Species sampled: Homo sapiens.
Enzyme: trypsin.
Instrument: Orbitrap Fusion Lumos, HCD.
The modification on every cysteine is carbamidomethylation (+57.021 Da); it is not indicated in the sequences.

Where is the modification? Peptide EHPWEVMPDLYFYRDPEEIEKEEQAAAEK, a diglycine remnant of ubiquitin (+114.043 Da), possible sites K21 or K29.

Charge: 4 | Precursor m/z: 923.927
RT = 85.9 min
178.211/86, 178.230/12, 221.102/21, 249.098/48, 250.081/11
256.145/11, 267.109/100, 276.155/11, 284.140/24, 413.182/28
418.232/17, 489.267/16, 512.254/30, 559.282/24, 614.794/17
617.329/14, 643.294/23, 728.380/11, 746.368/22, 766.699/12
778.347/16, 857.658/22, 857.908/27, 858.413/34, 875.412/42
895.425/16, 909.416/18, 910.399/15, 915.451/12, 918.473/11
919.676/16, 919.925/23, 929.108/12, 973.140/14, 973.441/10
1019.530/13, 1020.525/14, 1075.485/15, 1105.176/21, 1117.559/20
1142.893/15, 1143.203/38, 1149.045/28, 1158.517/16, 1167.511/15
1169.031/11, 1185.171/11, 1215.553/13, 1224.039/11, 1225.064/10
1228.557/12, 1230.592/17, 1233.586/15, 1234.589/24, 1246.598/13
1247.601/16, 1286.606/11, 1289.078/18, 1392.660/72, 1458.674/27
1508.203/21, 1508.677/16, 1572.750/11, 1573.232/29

The modification is placed on K21, which gives EHPWEVMPDLYFYRDPEEIEK(+114.04)EEQAAAEK. It is K21, and not K29, that fits y4 at 418.232, y7 at 746.368 and y8 at 875.412.

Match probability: 0.99
Annotated peaks:
mz,ion
267.109,b2
1392.660,y22^2+
249.098,b2-H2O
875.412,y8
858.413,y14^2+ isotope
512.254,internal-PWEV
413.182,internal-PWE
857.908,y14^2+
284.140,internal-PW
559.282,y9^2+
643.294,internal-PWEVM
919.925,parent-NH3^4+ isotope
746.368,y7
1117.559,y9
418.232,y4
614.794,y10-H2O^2+
919.676,parent-NH3^4+
1158.517,b18-H2O^2+
1247.601,y10 isotope
489.267,y5
778.347,b6
1167.511,b18^2+
617.329,y6
1246.598,y10
1215.553,b19-NH3^2+
1228.557,y10-H2O
1286.606,y20^2+
1224.039,b19^2+
276.155,y2
256.145,internal-PW-CO